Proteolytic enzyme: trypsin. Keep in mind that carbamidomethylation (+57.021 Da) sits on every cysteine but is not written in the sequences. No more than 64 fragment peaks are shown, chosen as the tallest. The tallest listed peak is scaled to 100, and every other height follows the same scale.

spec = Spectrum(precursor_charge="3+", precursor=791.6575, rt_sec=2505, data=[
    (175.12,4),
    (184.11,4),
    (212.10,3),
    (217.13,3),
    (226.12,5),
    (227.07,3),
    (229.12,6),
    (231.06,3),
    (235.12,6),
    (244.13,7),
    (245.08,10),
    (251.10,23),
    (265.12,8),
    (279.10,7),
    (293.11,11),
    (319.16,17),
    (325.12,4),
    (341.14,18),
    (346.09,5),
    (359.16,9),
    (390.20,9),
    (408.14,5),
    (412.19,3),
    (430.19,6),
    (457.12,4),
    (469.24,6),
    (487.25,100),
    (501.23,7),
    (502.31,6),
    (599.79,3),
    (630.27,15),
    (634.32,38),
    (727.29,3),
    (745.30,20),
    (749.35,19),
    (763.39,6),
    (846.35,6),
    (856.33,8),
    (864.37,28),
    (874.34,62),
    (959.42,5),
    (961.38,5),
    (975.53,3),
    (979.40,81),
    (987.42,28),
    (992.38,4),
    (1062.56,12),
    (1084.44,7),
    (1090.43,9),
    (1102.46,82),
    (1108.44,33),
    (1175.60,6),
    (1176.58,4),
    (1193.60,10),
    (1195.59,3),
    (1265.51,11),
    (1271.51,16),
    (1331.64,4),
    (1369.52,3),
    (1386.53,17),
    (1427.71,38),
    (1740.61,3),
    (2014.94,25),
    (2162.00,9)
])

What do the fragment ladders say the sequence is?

Precursor record: m/z 791.6575 | charge 3+ | neutral mass 2371.951 Da.

Starting from water plus a proton (19.018), the y series reads from the C-terminus:
y 319.16: +300.14 = a gap, perhaps H + Y, or N + W
y 390.20: +71.04 = A
y 487.25: +97.05 = P
y 634.32: +147.07 = F
y 749.35: +115.03 = D
y 864.37: +115.02 = D
y 979.40: +115.03 = D
y 1108.44: +129.04 = E
y 1271.51: +163.07 = Y
y 1386.53: +115.02 = D
From the last y ion to the whole peptide (MH+): 986.43 = an unassigned stretch

Start at 1.007 (a proton) and follow the b series from the N-terminus:
b2 244.13: +243.12 = a gap, perhaps D + K, or R + S
b 430.19: +186.06 = a gap, perhaps W, or A + D, or E + G
b 501.23: +71.04 = A
b 630.27: +129.04 = E
b 745.30: +115.03 = D
b 874.34: +129.04 = E
b 987.42: +113.08 = L/I
b 1102.46: +115.04 = D
b 1265.51: +163.05 = Y

What the steps support is [243.12][186.06]AEDELDYEDDDFPA[300.14]; they leave the rest open. Read L as L or I.

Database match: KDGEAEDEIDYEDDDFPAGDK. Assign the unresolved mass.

- KD: calculated 243.122, observed 243.12
- GE: calculated 186.064, observed 186.06
- GDK: calculated 300.143, observed 300.14
Whole peptide: calculated 2371.945 Da, measured 2371.951.

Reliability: confident
Explained peaks:
y3: 319.16
y4: 390.20
y5: 487.25
y6: 634.32
y7: 749.35
y8: 864.37
y9: 979.40
y10: 1108.44
y11: 1271.51
y12: 1386.53
b2: 244.13
b4: 430.19
b5: 501.23
b6: 630.27
b7: 745.30
b8: 874.34
b9: 987.42
b10: 1102.46
b11: 1265.51
b17++: 992.38
y5-H2O: 469.24
y9-H2O: 961.38
y10-H2O: 1090.43
b2-H2O: 226.12
b4-H2O: 412.19
b7-H2O: 727.29
b8-H2O: 856.33
b10-H2O: 1084.44
a8: 846.35
internal ED-H2O: 227.07
internal ID: 229.12
internal DD: 231.06
internal ED: 245.08
internal DY-CO: 251.10
internal YE-CO: 265.12
internal DY: 279.10
internal YE: 293.11
internal PAGD: 341.14
internal DDD: 346.09
internal DYE: 408.14
Further peaks fit a co-eluting peptide: NPFGGGNAMVPHMSGTSLDAQKR (3+, m/z 791.38): y1 175.12, b2 212.10, y4 502.31, y9 975.53, y11 1193.60, y13 1427.71